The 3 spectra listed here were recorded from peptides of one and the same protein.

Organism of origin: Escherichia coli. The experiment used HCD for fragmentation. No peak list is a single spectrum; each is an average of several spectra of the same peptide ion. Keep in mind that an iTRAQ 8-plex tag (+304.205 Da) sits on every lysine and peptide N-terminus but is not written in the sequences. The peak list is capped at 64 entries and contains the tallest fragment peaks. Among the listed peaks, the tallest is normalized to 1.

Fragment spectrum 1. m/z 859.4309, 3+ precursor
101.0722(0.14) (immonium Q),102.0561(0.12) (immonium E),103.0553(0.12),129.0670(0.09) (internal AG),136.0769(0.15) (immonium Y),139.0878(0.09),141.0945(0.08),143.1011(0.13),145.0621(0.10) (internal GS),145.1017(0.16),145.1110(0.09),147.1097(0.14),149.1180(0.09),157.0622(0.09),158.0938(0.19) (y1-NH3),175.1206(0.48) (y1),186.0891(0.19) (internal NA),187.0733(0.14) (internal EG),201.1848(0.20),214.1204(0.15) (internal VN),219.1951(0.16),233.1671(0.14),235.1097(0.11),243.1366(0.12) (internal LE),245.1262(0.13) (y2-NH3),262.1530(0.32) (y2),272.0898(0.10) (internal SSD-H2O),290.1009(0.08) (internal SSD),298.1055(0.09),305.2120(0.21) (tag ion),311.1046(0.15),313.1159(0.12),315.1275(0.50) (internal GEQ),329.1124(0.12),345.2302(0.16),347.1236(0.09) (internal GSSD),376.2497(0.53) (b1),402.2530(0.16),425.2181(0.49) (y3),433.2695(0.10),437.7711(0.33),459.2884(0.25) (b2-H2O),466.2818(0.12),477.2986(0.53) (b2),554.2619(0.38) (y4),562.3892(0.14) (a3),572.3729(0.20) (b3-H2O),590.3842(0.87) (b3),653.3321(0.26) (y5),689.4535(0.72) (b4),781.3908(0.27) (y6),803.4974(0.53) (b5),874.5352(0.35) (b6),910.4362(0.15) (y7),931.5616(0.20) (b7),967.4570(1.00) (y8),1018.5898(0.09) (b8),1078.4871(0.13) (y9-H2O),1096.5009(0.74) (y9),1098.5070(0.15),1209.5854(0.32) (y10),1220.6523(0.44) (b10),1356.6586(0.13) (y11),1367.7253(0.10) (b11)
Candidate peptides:
1. ATIVNAGSSDFLEGEQVEYSR: 99%

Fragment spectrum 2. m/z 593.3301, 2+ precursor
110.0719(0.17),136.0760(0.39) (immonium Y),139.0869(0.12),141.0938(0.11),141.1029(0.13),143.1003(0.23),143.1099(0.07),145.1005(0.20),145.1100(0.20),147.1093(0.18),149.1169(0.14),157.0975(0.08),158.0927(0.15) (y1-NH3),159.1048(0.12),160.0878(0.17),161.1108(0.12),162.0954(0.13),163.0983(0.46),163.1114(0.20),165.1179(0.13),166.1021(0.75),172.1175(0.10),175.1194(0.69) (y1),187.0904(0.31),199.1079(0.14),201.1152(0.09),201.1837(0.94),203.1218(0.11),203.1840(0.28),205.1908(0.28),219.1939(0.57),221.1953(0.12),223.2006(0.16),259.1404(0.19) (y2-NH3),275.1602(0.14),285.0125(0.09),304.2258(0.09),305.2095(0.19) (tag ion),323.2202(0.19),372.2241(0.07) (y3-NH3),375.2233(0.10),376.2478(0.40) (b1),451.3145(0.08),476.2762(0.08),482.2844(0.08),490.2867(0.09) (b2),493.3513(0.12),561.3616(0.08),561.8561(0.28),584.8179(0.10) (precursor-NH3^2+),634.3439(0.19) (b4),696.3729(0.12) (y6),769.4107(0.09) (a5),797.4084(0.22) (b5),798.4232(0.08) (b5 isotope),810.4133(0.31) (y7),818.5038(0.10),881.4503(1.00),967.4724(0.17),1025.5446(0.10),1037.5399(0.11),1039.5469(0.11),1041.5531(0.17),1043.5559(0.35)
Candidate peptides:
1. ANSGYLTR: 99%

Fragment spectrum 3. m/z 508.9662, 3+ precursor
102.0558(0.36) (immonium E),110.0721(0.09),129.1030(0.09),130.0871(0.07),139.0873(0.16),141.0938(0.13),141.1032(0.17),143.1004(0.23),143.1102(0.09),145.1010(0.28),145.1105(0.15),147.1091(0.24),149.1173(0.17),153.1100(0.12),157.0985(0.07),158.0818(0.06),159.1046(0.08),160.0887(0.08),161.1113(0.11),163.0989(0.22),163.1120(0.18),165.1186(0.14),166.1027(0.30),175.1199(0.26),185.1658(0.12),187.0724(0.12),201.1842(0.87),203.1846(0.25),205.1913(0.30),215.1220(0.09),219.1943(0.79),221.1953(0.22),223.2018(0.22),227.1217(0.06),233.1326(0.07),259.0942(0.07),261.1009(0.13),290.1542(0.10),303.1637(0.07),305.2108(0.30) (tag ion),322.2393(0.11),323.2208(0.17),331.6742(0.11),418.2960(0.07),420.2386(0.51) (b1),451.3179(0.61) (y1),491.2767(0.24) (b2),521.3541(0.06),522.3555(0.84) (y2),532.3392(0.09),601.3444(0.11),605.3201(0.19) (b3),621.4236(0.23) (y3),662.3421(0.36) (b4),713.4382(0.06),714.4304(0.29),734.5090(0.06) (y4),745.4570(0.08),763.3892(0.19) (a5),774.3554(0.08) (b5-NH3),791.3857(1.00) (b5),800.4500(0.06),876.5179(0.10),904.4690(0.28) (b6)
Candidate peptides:
1. DANGELVAK: 99%

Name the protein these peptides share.
DNA-directed RNA polymerase subunit beta' (rpoC, P0A8T7).

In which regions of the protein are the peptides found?
DANGELVAK (558-566), ANSGYLTR (791-798), ATIVNAGSSDFLEGEQVEYSR (1264-1284).

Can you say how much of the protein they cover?
The coverage comes to 38 of 1407 residues, or 3%.